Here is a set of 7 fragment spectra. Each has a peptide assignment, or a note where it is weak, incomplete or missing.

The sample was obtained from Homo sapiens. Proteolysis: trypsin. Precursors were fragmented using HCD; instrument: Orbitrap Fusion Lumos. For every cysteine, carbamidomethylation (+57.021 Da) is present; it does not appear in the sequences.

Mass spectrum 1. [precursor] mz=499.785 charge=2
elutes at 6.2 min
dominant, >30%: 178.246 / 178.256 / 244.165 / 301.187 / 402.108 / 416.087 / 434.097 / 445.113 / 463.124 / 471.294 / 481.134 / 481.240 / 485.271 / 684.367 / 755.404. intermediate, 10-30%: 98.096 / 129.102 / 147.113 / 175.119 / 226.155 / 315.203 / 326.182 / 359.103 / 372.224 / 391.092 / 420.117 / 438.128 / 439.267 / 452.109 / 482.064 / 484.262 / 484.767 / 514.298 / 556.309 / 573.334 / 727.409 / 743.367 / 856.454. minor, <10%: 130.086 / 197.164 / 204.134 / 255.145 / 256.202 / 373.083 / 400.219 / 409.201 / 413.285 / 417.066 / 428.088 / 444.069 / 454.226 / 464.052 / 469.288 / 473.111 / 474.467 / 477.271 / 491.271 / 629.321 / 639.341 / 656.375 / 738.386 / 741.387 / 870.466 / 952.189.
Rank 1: K(+14.02)LNDAQAPK, 0.85
Modified residues: methylation on K1 | Calculated monoisotopic mass: 997.5556 Da | Residues the ladder does not order: none
What each peak is:
mz,ion
129.10,y1-H2O+
130.09,y1-NH3+
147.11,y1+
226.16,y2-H2O+
244.17,y2+
256.20,b2+
315.20,y3+
485.27,b4+
491.27,prec-NH3++
514.30,y5+
556.31,b5+
629.32,y6+
656.38,a6+
684.37,b6+
727.41,a7+
743.37,y7+
755.40,b7+
856.45,y8+

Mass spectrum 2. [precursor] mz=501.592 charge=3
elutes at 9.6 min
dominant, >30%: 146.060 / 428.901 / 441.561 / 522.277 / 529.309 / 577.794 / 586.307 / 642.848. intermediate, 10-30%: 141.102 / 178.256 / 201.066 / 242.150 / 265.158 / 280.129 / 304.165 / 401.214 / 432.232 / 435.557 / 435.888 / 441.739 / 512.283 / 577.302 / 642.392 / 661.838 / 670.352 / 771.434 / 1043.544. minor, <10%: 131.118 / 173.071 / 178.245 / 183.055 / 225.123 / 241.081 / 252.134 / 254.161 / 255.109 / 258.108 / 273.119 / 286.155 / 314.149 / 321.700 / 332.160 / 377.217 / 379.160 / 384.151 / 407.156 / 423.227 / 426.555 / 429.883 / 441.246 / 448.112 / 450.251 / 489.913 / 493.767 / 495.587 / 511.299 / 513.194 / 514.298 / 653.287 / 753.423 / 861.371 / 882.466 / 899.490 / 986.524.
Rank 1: W(+31.99)LQGSQELPREK, 0.90
Modified residues: dioxidation on W1 | Calculated monoisotopic mass: 1501.7525 Da | Residues the ladder does not order: P9-K12
What each peak is:
mz,ion
242.15,internal-LQ
254.16,internal-PR
255.11,internal-QGS-H2O
258.11,internal-QE
265.16,y4++
273.12,internal-QGS
304.17,a2+
314.15,b2-H2O+
321.70,y5++
332.16,b2+
377.22,y6-H2O++
428.90,y11+++
441.25,y7-H2O++
441.74,y7-NH3++
450.25,y7++
493.77,y8++
495.59,prec-H2O+++
511.30,y4-H2O+
512.28,y4-NH3+
522.28,y9++
529.31,y4+
577.30,y10-H2O++
577.79,y10-NH3++
586.31,y10++
642.39,y5+
642.85,y11++
753.42,y6-H2O+
771.43,y6+
861.37,b7+
882.47,y7-NH3+
899.49,y7+
986.52,y8+
1043.54,y9+

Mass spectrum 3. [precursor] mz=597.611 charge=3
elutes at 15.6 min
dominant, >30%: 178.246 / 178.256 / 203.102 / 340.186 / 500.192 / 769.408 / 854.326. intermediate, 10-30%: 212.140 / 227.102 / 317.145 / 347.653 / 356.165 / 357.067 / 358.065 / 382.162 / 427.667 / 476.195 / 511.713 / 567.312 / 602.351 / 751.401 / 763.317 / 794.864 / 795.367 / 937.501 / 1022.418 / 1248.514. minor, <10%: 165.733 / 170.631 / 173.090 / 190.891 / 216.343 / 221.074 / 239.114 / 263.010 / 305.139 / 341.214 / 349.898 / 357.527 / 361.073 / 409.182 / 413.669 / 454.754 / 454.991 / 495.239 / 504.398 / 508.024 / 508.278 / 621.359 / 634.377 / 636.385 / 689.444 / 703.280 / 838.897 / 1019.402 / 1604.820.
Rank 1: THTCPPCPAPELLGGPS, 0.99
Modified residues: only the fixed ones | Calculated monoisotopic mass: 1789.8127 Da | Residues the ladder does not order: T1-H2, T3-C4, P10-E11, P16-S17
What each peak is:
mz,ion
203.10,y2+
227.10,internal-PE
239.11,b2+
317.15,y4+
340.19,internal-PEL
347.65,b6++
427.67,b7++
476.20,b8++
500.19,b4+
508.28,internal-PAPEL
511.71,b9++
567.31,internal-PELLGG
621.36,internal-PAPELL
751.40,y8-H2O+
769.41,y8+
794.86,b15++
795.37,b15++ isotope
854.33,b7+
937.50,y10+
1022.42,b9+
1248.51,b11+

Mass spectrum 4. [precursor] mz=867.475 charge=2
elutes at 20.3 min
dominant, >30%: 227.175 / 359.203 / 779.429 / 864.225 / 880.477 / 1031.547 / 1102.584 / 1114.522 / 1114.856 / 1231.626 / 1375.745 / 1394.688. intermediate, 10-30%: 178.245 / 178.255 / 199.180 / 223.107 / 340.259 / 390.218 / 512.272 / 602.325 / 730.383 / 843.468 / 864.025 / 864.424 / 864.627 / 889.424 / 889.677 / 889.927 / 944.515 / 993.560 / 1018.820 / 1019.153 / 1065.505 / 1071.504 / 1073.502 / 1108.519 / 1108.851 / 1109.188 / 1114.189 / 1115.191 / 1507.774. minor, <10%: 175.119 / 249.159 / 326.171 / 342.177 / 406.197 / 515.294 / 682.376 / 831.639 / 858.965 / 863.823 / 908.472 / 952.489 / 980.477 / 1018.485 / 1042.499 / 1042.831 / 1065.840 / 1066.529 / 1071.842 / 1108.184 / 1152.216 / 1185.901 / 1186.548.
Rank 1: LLIYEEVARMPPFR, 0.55
What each peak is:
mz,ion
175.12,y1+
199.18,a2+
227.18,b2+
340.26,b3+
858.97,prec-NH3++
1102.58,y9+
1231.63,y10+
1394.69,y11+
1507.77,y12+

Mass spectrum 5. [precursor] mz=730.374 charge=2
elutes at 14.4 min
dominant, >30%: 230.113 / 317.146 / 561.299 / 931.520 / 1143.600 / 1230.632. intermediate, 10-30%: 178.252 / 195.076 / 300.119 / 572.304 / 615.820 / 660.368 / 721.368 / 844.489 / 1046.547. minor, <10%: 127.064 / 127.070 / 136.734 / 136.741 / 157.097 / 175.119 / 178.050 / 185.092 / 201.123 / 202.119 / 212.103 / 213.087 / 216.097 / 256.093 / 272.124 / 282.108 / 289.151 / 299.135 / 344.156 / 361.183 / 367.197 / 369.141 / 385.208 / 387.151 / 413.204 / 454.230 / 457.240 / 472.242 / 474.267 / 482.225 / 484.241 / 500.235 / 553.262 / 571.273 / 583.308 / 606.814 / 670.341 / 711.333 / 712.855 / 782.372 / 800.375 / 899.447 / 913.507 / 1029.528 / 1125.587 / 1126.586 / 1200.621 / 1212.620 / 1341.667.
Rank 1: TQSPDSLAVSLGER, 0.99
Modified residues: none | Calculated monoisotopic mass: 1458.7314 Da | Residues the ladder does not order: T1-Q2, L7-A8, G12-E13
What each peak is:
mz,ion
157.10,internal-SP-CO
175.12,y1+
185.09,internal-SP
201.12,internal-SL
202.12,a2+
212.10,b2-H2O+
213.09,b2-NH3+
216.10,internal-QS
230.11,b2+
289.15,a3+
299.14,b3-H2O+
300.12,b3-NH3+
317.15,b3+
344.16,y3-NH3+
361.18,y3+
387.15,internal-SPDS
413.20,internal-PDSL
457.24,y4-NH3+
474.27,y4+
484.24,internal-PDSLA
561.30,y5+
572.30,y11++
583.31,internal-PDSLAV
606.81,y12-H2O++
615.82,y12++
660.37,y6+
711.33,b7-H2O+
721.37,prec-H2O++
782.37,b8-H2O+
800.38,b8+
844.49,y8+
899.45,b9+
913.51,y9-H2O+
931.52,y9+
1029.53,y10-NH3+
1046.55,y10+
1125.59,y11-H2O+
1126.59,y11-H2O+ isotope
1143.60,y11+
1212.62,y12-H2O+
1230.63,y12+
1341.67,y13-NH3+

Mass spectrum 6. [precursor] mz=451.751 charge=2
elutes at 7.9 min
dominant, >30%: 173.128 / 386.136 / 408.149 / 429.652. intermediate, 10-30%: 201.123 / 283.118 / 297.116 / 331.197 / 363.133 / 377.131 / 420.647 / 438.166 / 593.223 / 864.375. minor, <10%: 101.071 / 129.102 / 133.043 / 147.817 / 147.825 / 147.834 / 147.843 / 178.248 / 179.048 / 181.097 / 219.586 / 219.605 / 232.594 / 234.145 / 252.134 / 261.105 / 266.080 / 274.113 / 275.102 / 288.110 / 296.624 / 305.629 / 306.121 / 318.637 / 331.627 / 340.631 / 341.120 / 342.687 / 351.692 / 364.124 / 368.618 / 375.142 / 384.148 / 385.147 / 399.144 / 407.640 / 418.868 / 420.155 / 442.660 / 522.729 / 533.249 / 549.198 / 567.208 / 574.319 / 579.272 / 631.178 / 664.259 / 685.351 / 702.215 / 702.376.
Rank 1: SLQSGVPSK, 0.45
What each peak is:
mz,ion
101.07,imm Q
129.10,y1-H2O+
173.13,a2+
201.12,b2+
234.15,y2+
331.20,y3+
342.69,y7-H2O++
351.69,y7++
574.32,y6+
685.35,y7-NH3+
702.38,y7+

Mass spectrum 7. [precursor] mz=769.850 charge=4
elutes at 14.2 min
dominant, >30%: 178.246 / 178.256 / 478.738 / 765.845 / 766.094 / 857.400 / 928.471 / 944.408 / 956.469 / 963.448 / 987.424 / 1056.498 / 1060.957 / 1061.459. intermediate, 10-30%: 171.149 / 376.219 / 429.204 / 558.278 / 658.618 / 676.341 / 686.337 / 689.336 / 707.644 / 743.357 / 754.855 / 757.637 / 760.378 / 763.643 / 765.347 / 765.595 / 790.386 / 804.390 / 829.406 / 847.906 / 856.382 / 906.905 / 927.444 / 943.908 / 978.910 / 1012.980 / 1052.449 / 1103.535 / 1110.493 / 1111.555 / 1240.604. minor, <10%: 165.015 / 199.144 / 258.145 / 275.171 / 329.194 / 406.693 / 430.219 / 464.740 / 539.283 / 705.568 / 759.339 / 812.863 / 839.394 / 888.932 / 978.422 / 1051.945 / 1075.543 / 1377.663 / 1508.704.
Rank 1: no peptide assigned